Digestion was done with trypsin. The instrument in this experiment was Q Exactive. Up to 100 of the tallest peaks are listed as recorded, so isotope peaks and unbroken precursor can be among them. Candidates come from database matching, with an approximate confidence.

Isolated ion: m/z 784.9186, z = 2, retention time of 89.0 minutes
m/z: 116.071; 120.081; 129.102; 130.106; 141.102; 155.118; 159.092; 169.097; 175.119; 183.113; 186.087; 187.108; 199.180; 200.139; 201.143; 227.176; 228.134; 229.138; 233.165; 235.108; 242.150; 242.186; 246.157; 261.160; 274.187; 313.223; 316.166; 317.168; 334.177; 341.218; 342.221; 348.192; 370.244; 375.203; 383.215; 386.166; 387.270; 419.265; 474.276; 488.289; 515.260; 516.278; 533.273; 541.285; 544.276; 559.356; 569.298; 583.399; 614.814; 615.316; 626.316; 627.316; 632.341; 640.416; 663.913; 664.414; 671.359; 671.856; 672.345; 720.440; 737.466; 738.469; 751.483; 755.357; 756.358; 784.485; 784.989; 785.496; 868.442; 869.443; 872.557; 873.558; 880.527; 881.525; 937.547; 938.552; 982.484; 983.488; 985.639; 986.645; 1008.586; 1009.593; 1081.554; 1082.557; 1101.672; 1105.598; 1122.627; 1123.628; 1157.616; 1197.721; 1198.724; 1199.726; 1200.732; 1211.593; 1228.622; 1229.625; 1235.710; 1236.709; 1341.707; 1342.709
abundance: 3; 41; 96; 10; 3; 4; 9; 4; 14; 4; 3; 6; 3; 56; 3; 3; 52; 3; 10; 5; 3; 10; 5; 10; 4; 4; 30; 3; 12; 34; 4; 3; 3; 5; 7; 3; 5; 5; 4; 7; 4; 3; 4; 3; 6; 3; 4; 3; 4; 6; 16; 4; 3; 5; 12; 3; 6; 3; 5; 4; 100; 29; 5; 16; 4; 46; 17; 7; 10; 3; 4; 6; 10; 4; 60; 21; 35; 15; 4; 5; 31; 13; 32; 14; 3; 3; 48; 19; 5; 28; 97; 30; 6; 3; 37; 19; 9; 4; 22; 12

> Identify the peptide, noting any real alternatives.
NILFVNLEGWHAR [high, 99%]

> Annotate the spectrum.
- 175.12: y1 +R
- 246.16: y2 +A
- 383.22: y3 +H
- 569.30: y4 +W
- 626.32: y5 +G
- 755.36: y6 +E
- 868.44: y7 +L
- 982.48: y8 +N
- 1081.55: y9 +V
- 541.29: y9²⁺
- 1228.62: y10 +F
- 614.81: y10²⁺
- 1341.71: y11 +L
- 671.36: y11²⁺
- 228.13: b2 +NI
- 341.22: b3 +L
- 488.29: b4 +F
- 1211.59: y10-NH3
- 200.14: a2
- 313.22: a3
- 120.08: Imm-F
- 159.09: Imm-W
- 201.14: a2 isotope
- 229.14: b2 isotope
- 342.22: b3 isotope
- 615.32: y10²⁺ isotope
- 627.32: y5 isotope
- 671.86: y11²⁺ isotope
- 756.36: y6 isotope
- 869.44: y7 isotope
- 983.49: y8 isotope
- 1082.56: y9 isotope
- 1229.63: y10 isotope
- 1342.71: y11 isotope
Probable co-eluting peptide: AGLKPDITVIVATIR [z=2] - b3 242.15, b4 370.24, y5 559.36, y8 872.56, y9 985.64, y11 1197.72